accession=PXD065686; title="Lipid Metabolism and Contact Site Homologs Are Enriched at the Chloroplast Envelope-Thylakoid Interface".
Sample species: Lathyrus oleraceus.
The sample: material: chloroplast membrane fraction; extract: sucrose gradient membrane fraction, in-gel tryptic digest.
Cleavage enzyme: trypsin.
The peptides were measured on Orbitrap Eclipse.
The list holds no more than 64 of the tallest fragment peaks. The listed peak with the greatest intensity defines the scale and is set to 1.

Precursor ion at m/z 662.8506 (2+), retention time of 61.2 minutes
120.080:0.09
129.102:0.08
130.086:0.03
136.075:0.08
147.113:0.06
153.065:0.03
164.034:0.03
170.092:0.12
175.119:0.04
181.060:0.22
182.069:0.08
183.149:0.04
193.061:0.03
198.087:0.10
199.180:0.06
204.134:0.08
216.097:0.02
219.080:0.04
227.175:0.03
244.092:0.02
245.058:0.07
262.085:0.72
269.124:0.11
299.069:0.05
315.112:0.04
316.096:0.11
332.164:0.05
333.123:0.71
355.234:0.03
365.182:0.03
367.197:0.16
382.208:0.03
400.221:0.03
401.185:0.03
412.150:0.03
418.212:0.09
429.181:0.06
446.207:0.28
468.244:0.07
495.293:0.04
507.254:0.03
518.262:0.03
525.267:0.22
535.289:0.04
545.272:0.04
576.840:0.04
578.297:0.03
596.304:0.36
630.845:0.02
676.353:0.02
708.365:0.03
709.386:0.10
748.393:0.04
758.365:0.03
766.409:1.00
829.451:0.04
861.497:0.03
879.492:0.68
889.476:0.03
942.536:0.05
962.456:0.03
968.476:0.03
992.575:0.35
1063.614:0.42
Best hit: NM[Oxidation]ALIGIAGTYGK
Conf.: almost certain, 99%
Modified residues: oxidation on M2
Precursor error: +0.7 ppm
Cleavages seen: 11 of 12
Protein match: UDP-N-acetylmuramoyl-L-alanyl-D-glutamate--2,6-diaminopimelate ligase MurE homolog, chloroplastic (KIW84_070875, A0A9D4ZSV2)
Species: Pisum sativum
Order not fixed by the main ion series: N1-M2
Assignments: 147.113: y1, 204.134: y2, 367.197: y3, 468.244: y4, 525.267: y5, 596.304: y6, 709.386: y7, 766.409: y8, 879.492: y9, 992.575: y10, 1063.614: y11, 262.085: b2, 333.123: b3, 446.207: b4, 129.102: y1-H2O, 130.086: y1-NH3, 507.254: y5-H2O, 578.297: y6-H2O, 748.393: y8-H2O, 198.087: b2-CH4SO, 245.058: b2-NH3, 269.124: b3-CH4SO, 315.112: b3-H2O, 316.096: b3-NH3, 382.208: b4-CH4SO, 429.181: b4-NH3, 495.293: b5-CH4SO, 418.212: a4, 199.180: int. LI-CO, 219.080: int. M[Oxidation]A, 227.175: int. LI, 332.164: int. M[Oxidation]AL, 355.234: int. ALIG, 136.075: imm(Y)